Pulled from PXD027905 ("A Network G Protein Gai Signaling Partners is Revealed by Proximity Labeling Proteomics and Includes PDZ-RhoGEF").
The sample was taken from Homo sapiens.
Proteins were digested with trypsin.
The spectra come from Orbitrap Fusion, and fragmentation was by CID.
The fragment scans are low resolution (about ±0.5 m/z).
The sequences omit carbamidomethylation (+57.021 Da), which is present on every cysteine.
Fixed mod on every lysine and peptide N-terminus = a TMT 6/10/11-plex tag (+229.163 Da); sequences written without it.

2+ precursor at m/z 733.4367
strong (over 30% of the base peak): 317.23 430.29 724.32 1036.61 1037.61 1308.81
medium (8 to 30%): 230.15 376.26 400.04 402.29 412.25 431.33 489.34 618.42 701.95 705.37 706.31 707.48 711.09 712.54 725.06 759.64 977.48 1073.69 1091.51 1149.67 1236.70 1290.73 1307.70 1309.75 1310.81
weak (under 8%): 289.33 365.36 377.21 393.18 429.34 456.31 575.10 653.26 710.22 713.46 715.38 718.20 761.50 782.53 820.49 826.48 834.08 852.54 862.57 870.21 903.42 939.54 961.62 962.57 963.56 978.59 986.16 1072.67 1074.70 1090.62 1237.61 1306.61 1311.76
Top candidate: SLPSFSEIK - 99%
Modified residues: only the fixed ones; Calculated mass: 1464.8594 Da; Intensity explained: 52%; Cleavages seen: 8 of 8; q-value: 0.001; Protein: Histamine H1 receptor (HRH1, P35367); Position in protein: 230-238; Organism: Homo sapiens; Observed mass: 1464.859 Da
Peak identities: {"1036.61": "y7", "430.29": "b2", "724.32": "parent-18^2", "1037.61": "y7 isotope", "317.23": "b1", "376.26": "y1", "977.48": "b7", "489.34": "y2", "402.29": "a2", "1149.67": "y8", "618.42": "y3", "705.37": "y4", "412.25": "b2-18", "431.33": "b2 isotope", "939.54": "y6", "852.54": "y5", "289.33": "a1", "1090.62": "b8", "1072.67": "b8-18", "761.50": "b5", "820.49": "a6", "978.59": "b7 isotope", "377.21": "y1 isotope"}